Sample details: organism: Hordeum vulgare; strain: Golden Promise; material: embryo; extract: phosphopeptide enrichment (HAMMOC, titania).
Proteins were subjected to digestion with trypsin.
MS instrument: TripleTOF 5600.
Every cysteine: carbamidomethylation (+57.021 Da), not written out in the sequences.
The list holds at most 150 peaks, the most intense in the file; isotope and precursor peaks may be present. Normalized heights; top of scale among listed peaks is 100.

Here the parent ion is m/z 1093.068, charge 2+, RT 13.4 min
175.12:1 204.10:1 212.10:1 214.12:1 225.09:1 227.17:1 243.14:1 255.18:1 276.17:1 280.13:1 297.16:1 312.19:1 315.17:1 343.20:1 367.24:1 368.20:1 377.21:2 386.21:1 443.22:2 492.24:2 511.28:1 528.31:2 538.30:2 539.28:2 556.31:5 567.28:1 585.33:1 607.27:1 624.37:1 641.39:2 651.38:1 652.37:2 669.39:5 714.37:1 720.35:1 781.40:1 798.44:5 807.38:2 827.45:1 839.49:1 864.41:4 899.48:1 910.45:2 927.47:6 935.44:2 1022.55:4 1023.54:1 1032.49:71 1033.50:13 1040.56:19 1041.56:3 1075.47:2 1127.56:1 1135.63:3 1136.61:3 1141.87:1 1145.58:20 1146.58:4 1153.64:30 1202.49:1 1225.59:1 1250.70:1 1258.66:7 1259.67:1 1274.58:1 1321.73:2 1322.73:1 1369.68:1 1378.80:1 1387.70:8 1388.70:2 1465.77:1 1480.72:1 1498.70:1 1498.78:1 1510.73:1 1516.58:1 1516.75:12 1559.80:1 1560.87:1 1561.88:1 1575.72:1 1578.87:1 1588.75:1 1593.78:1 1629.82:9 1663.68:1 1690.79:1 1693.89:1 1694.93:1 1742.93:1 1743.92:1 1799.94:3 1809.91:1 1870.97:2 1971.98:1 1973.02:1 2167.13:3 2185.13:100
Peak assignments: 175.12 is y_1+, 377.21 is y_3+, 492.24 is y_4+, 607.27 is y_5+, 720.35 is y_6+, 807.38 is y_7+, 864.41 is y_8+, 935.44 is y_9+, 1032.49 is y_10+, 1145.58 is y_11+, 1258.66 is y_12+, 1387.70 is y_13+, 1516.75 is y_14+, 1629.82 is y_15+, 1742.93 is y_16+, 1799.94 is y_17+, 1870.97 is y_18+, 1971.98 is y_19+, 214.12 is b_2+, 315.17 is b_3+, 443.22 is b_5+, 556.31 is b_6+, 669.39 is b_7+, 798.44 is b_8+, 927.47 is b_9+, 1040.56 is b_10+, 1153.64 is b_11+, 1250.70 is b_12+, 1321.73 is b_13+, 1465.77 is b_15+, 1578.87 is b_16+, 1693.89 is b_17+, 1127.56 is y_11-H2O+, 1369.68 is y_13-H2O+, 297.16 is b_3-H2O+, 368.20 is b_4-H2O+, 538.30 is b_6-H2O+, 539.28 is b_6-NH3+, 651.38 is b_7-H2O+, 652.37 is b_7-NH3+, 781.40 is b_8-NH3+, 910.45 is b_9-NH3+, 1022.55 is b_10-H2O+, 1135.63 is b_11-H2O+, 1136.61 is b_11-NH3+, 1560.87 is b_16-H2O+, 528.31 is a_6+, 899.48 is a_9+, 2185.13 is prec+, 227.17 is LI internal, 343.20 is TAGL internal, 1023.54 is b_10-H2O+ M+1, 1033.50 is y_10+ M+1, 1041.56 is b_10+ M+1, 1146.58 is y_11+ M+1, 1259.67 is y_12+ M+1, 1322.73 is b_13+ M+1, 1388.70 is y_13+ M+1, 1561.88 is b_16-H2O+ M+1, 1743.92 is y_16+ M+1
Matches: {"NVTAGLIEEILPAGSIDN(deam)TTR": "99%"}
Modifications: deamidation on N18
Elemental formula: C93H157N25O35
Theoretical neutral mass: 2184.1274 Da
Intensity explained: 93%
Neutral mass: 2184.121 Da
Order not fixed by the main ion series: N1-V2